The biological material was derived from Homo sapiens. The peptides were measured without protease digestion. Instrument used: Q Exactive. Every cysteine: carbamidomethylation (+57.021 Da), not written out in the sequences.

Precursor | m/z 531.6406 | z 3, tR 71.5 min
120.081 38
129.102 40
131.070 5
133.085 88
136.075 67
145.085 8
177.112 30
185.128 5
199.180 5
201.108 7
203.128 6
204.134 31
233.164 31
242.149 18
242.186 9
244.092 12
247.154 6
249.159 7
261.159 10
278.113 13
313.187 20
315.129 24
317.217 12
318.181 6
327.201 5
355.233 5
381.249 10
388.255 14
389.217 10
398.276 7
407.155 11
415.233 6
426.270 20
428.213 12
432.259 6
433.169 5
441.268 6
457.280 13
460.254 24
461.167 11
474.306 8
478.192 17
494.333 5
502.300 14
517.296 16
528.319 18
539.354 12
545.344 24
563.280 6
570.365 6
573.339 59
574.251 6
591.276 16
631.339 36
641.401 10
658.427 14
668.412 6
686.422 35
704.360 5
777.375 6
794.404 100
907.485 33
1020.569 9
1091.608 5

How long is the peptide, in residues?
It contains 15 residues.

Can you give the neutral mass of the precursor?
1591.900 Da, found by subtracting 1.00728 from the m/z and multiplying the difference by 3.

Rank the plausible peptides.
FLGALALIYNEALKG (99%)

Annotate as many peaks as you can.
ion	m/z
y2	204.134
y3	317.217
y4	388.255
y5	517.296
y6	631.339
y7	794.404
y8	907.485
y9	1020.569
y10	1091.608
b2	261.159
b3	318.181
b4	389.217
b5	502.300
b6	573.339
b7	686.422
y7-NH3	777.375
b7-H2O	668.412
a2	233.164
a5	474.306
a6	545.344
a7	658.427
int(AL)	185.128
int(LGA)	242.149
int(LK)	242.186
int(NE)	244.092
int(YN)	278.113
int(GALA)	313.187
int(NEA)	315.129
int(LGAL)	355.233
int(YNE)	407.155
int(NEAL)	428.213
int(YNEA)	478.192
imm F	120.081
imm Y	136.075

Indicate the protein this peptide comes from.
Protein S100-A6 (S100A6, P06703), residues 76 to 90.

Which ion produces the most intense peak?
m/z 794.404 = y7; the last 7 residues (YNEALKG), charge 1+.

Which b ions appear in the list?
b2, b3, b4, b5, b6 and b7.

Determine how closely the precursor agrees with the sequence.
Theoretical m/z = 531.6397, thus error = +1.6 ppm.